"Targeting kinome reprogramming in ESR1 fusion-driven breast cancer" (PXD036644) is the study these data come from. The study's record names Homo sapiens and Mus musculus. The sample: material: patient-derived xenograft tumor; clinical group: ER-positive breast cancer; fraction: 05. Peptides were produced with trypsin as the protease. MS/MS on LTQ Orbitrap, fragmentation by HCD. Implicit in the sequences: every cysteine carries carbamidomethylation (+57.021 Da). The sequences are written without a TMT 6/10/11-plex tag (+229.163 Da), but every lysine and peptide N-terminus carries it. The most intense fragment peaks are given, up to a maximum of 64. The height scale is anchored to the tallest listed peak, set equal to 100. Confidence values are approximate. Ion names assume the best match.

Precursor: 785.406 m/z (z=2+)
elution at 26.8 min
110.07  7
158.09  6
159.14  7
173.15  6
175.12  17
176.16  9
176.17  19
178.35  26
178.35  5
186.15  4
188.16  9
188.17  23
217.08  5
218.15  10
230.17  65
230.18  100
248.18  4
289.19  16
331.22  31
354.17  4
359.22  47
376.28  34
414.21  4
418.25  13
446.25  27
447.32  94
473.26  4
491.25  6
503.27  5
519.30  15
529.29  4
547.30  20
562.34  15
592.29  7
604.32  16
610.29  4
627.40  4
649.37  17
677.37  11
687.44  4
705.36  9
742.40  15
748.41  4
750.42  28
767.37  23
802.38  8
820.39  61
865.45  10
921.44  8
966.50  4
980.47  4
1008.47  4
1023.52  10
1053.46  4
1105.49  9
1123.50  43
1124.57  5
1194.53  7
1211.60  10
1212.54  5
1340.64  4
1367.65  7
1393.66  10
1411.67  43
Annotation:
| m/z | ion |
|---|---|
| 376.28 | y1 +K |
| 447.32 | y2 +A |
| 562.34 | y3 +D |
| 649.37 | y4 +S |
| 750.42 | y5 +T |
| 865.45 | y6 +D |
| 966.50 | y7 +T |
| 1023.52 | y8 +G |
| 1124.57 | y9 +T |
| 1211.60 | y10 +S |
| 359.22 | b1 +E |
| 446.25 | b2 +S |
| 547.30 | b3 +T |
| 604.32 | b4 +G |
| 705.36 | b5 +T |
| 820.39 | b6 +D |
| 921.44 | b7 +T |
| 1008.47 | b8 +S |
| 1123.50 | b9 +D |
| 1194.53 | b10 +A |
| 529.29 | b3-H2O |
| 802.38 | b6-H2O |
| 1105.49 | b9-H2O |
| 331.22 | a1 |
| 418.25 | a2 |
| 519.30 | a3 |
| 677.37 | a5 |
| 980.47 | a8 |
| 217.08 | internal-TD |
| 230.17 | intact tag |
Sequences that fit:
1) ESTGTDTSDAK - 0.99
Mods: only the fixed ones
Elemental formula: C58[13C]8H110N14[15N]2O27
Theoretical neutral mass: 1568.7935 Da
Intensity explained: 60%
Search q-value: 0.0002
Protein: G protein-regulated inducer of neurite outgrowth 3 (GPRIN3, Q6ZVF9)
Protein's organism: Homo sapiens
Stretches of unproven order: none